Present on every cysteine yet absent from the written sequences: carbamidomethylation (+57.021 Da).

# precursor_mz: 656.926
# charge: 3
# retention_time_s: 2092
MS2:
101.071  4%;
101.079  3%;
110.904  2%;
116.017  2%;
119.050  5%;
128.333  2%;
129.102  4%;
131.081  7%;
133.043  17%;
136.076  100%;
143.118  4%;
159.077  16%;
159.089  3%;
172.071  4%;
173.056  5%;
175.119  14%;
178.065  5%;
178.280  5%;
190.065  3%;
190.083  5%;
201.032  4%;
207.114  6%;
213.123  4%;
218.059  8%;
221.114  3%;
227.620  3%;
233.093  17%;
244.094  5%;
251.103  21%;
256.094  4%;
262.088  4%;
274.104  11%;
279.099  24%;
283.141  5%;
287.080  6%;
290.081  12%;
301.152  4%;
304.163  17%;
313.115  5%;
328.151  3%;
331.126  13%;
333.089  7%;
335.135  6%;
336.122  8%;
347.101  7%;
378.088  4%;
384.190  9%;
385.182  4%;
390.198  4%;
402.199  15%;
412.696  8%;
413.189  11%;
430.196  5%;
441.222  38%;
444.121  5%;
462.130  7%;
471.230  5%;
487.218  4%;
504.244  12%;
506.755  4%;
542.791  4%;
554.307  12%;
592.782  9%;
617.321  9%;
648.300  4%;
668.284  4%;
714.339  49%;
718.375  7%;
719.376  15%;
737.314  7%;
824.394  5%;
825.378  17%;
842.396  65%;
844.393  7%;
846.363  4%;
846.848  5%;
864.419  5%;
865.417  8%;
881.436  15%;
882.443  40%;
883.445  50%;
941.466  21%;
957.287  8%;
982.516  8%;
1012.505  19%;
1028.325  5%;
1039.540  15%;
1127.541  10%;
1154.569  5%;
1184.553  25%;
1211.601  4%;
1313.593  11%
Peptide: YDGCCEGDAVQCIHER (confidence 99%)
Explained intensity: 59% | Bonds covered: 14 of 15 | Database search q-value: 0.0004 | Protein match: Afamin isoform X1 (AFM, A0A6J2DHZ3) | Position in protein: 266-281 | Observed mass: 1967.756 Da
Fragment annotation: 101.071: immonium Q | 133.043: immonium C(cam) | 136.076: immonium Y | 173.056: internal DG | 175.119: y1 | 190.065: internal GC-CO | 218.059: internal GC | 221.114: y3++ | 244.094: internal GDA | 251.103: a2 | 262.088: internal CE-CO | 279.099: b2 | 290.081: internal CE | 304.163: y2 | 333.089: internal DGC | 336.122: b3 | 347.101: internal CEG | 412.696: y6-H2O++ | 413.189: y6-NH3++ | 441.222: y3 | 462.130: internal CEGD | 471.230: y7++ | 506.755: y8++ | 554.307: y4 | 592.782: y10++ | 648.300: y11-H2O++ | 714.339: y5 | 737.314: y12++ | 824.394: y6-H2O | 825.378: y6-NH3 | 842.396: y6 | 941.466: y7 | 957.287: b8 | 1012.505: y8 | 1028.325: b9 | 1127.541: y9 | 1184.553: y10 | 1313.593: y11
Another precursor seems to contribute: TGDGVYTLNNEK, charge 2, m/z 655.81; its peaks: 159.077: b2 | 274.104: b3 | 331.126: b4 | 390.198: y3 | 430.196: b5 | 504.244: y4 | 718.375: y6 | 881.436: y7

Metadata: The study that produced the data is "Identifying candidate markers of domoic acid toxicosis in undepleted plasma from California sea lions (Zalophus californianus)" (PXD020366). In terms of species, the sample is from Zalophus californianus. Sample conditions: material: plasma, undepleted. Enzyme used for proteolysis: trypsin. Data acquired on Orbitrap Fusion Lumos.